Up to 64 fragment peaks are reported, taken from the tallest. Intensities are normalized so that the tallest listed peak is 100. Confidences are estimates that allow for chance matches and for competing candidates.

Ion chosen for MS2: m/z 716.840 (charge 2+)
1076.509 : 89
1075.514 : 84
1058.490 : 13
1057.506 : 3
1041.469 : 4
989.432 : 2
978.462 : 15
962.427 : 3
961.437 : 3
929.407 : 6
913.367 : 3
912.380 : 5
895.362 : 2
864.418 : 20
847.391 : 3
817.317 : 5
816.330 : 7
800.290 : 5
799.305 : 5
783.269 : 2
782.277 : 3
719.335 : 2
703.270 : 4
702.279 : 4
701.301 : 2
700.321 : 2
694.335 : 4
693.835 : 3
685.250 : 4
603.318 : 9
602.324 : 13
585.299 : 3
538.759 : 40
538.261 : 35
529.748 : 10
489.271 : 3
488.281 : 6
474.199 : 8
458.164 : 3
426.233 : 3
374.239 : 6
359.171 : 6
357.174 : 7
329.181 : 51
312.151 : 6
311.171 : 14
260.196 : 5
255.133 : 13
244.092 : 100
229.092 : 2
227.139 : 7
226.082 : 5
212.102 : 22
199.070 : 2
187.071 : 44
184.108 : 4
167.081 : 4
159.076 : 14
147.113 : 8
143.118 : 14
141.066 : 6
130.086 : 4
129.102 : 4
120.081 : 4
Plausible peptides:
#1 GEGLPNFDNNNIK picked at isotope +1 - very likely
Mods: none
Formula: C61H94N18O22
Calculated mass: 1430.6790 Da
Intensity explained: 81%
Source protein: DnaJ homolog subfamily B member 11 (DNAJB11, Q9UBS4)
Location: 303-315
Order not shown by the fragments: G1-E2, F7-D8
Peaks accounted for: 120.081 -> imm F, 129.102 -> y1-H2O, 130.086 -> y1-NH3, 147.113 -> y1, 159.076 -> a2, 184.108 -> internal-PN-CO, 187.071 -> b2, 212.102 -> internal-PN, 226.082 -> b3-H2O, 229.092 -> internal-NN, 244.092 -> b3, 260.196 -> y2, 329.181 -> a4, 357.174 -> b4, 359.171 -> internal-PNF, 374.239 -> y3, 458.164 -> internal-DNNN, 474.199 -> internal-PNFD, 488.281 -> y4, 529.748 -> y9-NH3++, 538.261 -> y9++, 538.759 -> y9++ isotope, 585.299 -> y5-NH3, 602.324 -> y5, 700.321 -> y6-NH3, 702.279 -> internal-PNFDNN, 847.391 -> y7-NH3, 864.418 -> y7, 961.437 -> y8-NH3, 978.462 -> y8, 1057.506 -> y9-H2O, 1058.490 -> y9-NH3, 1075.514 -> y9, 1076.509 -> y9 isotope

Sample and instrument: Organism(s): Homo sapiens. Protein cleavage by trypsin. MS2 fragmentation method: HCD.